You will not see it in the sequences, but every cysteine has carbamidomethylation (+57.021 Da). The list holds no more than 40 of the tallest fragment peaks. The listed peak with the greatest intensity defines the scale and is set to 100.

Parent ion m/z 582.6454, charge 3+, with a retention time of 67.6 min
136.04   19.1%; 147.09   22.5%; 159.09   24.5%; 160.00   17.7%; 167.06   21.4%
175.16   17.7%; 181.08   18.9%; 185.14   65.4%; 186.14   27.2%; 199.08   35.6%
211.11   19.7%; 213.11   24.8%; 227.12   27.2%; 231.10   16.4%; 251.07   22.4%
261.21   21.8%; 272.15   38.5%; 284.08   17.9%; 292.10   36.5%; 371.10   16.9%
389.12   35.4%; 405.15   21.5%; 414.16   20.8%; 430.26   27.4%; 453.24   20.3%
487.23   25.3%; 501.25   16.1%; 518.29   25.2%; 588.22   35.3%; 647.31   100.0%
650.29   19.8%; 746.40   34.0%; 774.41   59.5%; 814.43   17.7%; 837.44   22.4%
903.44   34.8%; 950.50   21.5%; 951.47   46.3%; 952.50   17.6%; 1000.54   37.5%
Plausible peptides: {"GHPILEVPESVTGPWK": "99%"}
Chemical formula: C81H124N20O23 | Theoretical neutral mass: 1744.9148 Da | Share of listed intensity explained: 45% | Bond coverage: 11 of 15 | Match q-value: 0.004 | Neutral mass: 1744.914 Da | Termini: one end was not made by the enzyme
Annotation:
y1	147.09
y3	430.26
y4	487.23
y5	588.22
y7	774.41
y8	903.44
y9	1000.54
b3	292.10
b4	405.15
b5	518.29
b6	647.31
b7	746.40
a2 or y2^2	167.06
y9^2 or b5-NH3	501.25
imm. W	159.09

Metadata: Digestion enzyme: trypsin. The fragments were produced by HCD. Fragment m/z values are accurate only to about 0.5.